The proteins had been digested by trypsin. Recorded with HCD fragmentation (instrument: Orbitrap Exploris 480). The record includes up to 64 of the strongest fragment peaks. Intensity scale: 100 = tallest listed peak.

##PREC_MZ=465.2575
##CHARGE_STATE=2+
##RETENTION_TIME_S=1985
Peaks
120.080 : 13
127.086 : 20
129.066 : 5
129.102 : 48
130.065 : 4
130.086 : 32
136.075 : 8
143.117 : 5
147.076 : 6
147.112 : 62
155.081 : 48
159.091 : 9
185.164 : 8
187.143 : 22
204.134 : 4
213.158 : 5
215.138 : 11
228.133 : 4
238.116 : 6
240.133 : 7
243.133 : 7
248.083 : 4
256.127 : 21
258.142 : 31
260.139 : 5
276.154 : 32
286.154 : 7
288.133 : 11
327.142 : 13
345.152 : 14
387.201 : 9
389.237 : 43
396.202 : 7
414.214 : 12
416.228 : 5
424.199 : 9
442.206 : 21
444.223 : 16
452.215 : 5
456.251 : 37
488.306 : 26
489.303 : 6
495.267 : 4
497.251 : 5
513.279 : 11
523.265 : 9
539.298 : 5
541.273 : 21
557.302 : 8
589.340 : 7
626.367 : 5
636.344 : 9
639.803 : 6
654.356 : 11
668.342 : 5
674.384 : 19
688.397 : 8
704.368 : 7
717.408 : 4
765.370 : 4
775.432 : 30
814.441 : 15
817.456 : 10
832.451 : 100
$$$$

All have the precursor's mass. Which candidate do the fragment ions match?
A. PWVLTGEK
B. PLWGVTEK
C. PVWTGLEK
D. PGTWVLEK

D, sequence PGTWVLEK.

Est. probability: 0.99
Matched peaks:
a2: 127.086
y1-H2O: 129.102
y1-NH3: 130.086
y1: 147.112
b2: 155.081
immonium W: 159.091
int(VL-CO): 185.164
int(VL): 213.158
int(LE-CO): 215.138
a3: 228.133
b3-H2O: 238.116
int(LE): 243.133
b3: 256.127
y2-H2O: 258.142
int(TW-CO): 260.139
y2: 276.154
int(WV): 286.154
int(TW): 288.133
int(GTW-H2O): 327.142
int(GTW): 345.152
int(TWV): 387.201
y3: 389.237
a4: 414.214
b4-H2O: 424.199
b4: 442.206
int(GTWV): 444.223
prec-H2O 2+: 456.251
y4: 488.306
a5: 513.279
b5-H2O: 523.265
b5: 541.273
a6: 626.367
b6-H2O: 636.344
b6: 654.356
y5: 674.384
y6: 775.432
y7-H2O: 814.441
y7: 832.451